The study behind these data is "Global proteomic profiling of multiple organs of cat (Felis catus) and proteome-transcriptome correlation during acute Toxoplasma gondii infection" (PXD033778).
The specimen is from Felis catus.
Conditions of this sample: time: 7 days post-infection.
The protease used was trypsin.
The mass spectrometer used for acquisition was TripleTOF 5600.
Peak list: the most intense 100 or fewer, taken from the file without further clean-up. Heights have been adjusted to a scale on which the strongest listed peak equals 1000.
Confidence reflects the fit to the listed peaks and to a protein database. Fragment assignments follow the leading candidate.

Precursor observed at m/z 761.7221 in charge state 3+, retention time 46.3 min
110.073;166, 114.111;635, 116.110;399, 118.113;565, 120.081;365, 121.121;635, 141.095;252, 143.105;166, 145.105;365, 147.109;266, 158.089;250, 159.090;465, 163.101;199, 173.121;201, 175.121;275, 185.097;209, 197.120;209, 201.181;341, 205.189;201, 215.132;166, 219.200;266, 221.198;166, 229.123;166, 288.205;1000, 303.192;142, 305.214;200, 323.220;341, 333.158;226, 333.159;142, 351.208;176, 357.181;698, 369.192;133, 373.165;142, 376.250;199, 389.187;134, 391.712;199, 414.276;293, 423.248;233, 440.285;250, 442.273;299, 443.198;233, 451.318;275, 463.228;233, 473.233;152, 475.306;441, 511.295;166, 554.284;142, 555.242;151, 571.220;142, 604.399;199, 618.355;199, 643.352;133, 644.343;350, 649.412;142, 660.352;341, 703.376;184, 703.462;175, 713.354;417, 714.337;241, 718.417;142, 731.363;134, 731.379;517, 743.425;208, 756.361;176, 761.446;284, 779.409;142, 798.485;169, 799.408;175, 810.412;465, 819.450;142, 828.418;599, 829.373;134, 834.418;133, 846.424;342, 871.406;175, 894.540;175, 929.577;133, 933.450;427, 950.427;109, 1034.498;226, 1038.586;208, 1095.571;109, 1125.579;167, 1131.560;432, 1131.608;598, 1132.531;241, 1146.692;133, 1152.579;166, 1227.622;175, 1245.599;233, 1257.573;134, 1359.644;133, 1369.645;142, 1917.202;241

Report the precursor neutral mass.
Multiplying (m/z − 1.00728) by 3 gives a neutral mass of 2282.144 Da.

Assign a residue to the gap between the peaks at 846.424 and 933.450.
They sit 87.026 apart, and that matches serine (S) (residue mass 87.032).

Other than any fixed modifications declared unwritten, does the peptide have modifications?
The answer is yes: an iTRAQ 8-plex tag on the N-terminus.

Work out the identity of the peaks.
ion	m/z
immonium H	110.07
reporter ion	114.11
reporter ion	116.11
reporter ion	118.11
reporter ion	121.12
immonium W	159.09
y1+	175.12
y4-NH3++	229.12
y2+	288.21
tag ion	305.21
b4-H2O++	357.18
a1+	414.28
b1+	442.27
b6++	463.23
b2-H2O+	511.30
b3+	644.34
y5+	660.35
b4-H2O+	713.35
b4+	731.36
b5-H2O+	810.41
b5+	828.42
y6+	846.42
y7+	933.45
y8+	1034.50
y9+	1131.56
b8+	1152.58
y10+	1245.60

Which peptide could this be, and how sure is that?
- [iTRAQ8plex]-HSDSPPLNPTSWWADLR | firm, 99%

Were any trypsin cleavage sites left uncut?
No, none.